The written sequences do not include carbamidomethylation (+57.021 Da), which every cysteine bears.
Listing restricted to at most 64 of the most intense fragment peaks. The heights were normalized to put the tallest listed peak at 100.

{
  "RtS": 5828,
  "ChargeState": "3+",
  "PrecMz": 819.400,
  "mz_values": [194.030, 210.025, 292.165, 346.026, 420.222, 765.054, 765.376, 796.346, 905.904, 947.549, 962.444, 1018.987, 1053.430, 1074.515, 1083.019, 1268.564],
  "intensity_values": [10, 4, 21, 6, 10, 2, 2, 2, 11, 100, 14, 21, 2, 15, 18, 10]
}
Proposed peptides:
1. YKQLIDEQAVSKQEYDDANAK (very likely)
Molecular formula: C106H166N28O39
Theoretical neutral mass: 2455.1867 Da
Intensity explained: 50%
Protein match: Probable efflux pump periplasmic linker TtgA (ttgA, Q88N30)
Residues: 119-139
Taxon: Pseudomonas putida
Neutral mass: 2455.178 Da
Peak annotations: 292.165 b2; 1018.987 y18++; 1083.019 y19++; 1074.515 y19-NH3++; 962.444 y17++; 905.904 y16++; 420.222 b3; 1268.564 y11; 1053.430 y9; 796.346 y7

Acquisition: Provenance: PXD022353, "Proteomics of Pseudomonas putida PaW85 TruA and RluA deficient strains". Derived from Pseudomonas putida KT2440. Recorded for this sample: strain: PaW85 (KT2440 isogenic); material: whole cells; genotype: truA deletion; medium: M9 glucose + casamino acids; time: mid-log phase. Cleavage enzyme: trypsin. Instrument of acquisition: LTQ Orbitrap XL.